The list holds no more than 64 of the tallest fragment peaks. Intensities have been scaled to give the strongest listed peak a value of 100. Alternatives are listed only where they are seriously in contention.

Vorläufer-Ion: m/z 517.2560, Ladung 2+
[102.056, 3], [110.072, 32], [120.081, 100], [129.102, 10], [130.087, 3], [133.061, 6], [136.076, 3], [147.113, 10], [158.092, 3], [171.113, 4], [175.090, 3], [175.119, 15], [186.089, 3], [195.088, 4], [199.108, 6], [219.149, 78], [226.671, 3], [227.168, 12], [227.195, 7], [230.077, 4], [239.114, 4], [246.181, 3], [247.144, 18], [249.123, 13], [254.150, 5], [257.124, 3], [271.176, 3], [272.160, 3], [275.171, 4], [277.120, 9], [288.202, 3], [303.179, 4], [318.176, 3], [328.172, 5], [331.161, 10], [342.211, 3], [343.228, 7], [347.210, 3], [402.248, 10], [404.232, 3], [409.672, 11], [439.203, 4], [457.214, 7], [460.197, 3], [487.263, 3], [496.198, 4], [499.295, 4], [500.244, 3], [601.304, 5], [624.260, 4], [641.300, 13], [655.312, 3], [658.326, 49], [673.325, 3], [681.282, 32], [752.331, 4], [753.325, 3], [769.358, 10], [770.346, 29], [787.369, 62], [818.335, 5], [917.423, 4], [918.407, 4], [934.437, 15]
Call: VFEGNRPTN (prob. 99%)
Mods: none; Monoisotopic mass: 1032.4989 Da; Bond coverage: 7 of 8; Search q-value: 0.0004; From protein: Glucose-6-phosphate isomerase (GPI, P06744); Residues: 467-475; Neutral mass: 1032.497 Da
Annotation:
[102.056, 3] imm(E), [110.072, 32] ?, [120.081, 100] imm(F), [129.102, 10] ?, [130.087, 3] ?, [133.061, 6] y1, [136.076, 3] ?, [147.113, 10] ?, [158.092, 3] ?, [171.113, 4] int. PT-CO, [175.090, 3] ?, [175.119, 15] ?, [186.089, 3] ?, [195.088, 4] ?, [199.108, 6] int. PT, [219.149, 78] a2, [226.671, 3] ?, [227.168, 12] ?, [227.195, 7] ?, [230.077, 4] ?, [239.114, 4] ?, [246.181, 3] ?, [247.144, 18] b2, [249.123, 13] int. FE-CO, [254.150, 5] ?, [257.124, 3] ?, [271.176, 3] ?, [272.160, 3] ?, [275.171, 4] ?, [277.120, 9] int. FE, [288.202, 3] ?, [303.179, 4] ?, [318.176, 3] ?, [328.172, 5] int. GNR, [331.161, 10] y3, [342.211, 3] ?, [343.228, 7] ?, [347.210, 3] ?, [402.248, 10] ?, [404.232, 3] ?, [409.672, 11] ?, [439.203, 4] ?, [457.214, 7] int. EGNR, [460.197, 3] ?, [487.263, 3] y4, [496.198, 4] ?, [499.295, 4] ?, [500.244, 3] ?, [601.304, 5] y5, [624.260, 4] ?, [641.300, 13] y6-NH3, [655.312, 3] ?, [658.326, 49] y6, [673.325, 3] ?, [681.282, 32] ?, [752.331, 4] ?, [753.325, 3] ?, [769.358, 10] y7-H2O, [770.346, 29] y7-NH3, [787.369, 62] y7, [818.335, 5] ?, [917.423, 4] ?, [918.407, 4] ?, [934.437, 15] y8

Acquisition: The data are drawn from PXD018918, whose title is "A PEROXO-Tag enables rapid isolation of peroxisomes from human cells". Sample source (organism): Homo sapiens. Digestion protease: trypsin. Instrument = Q Exactive HF-X.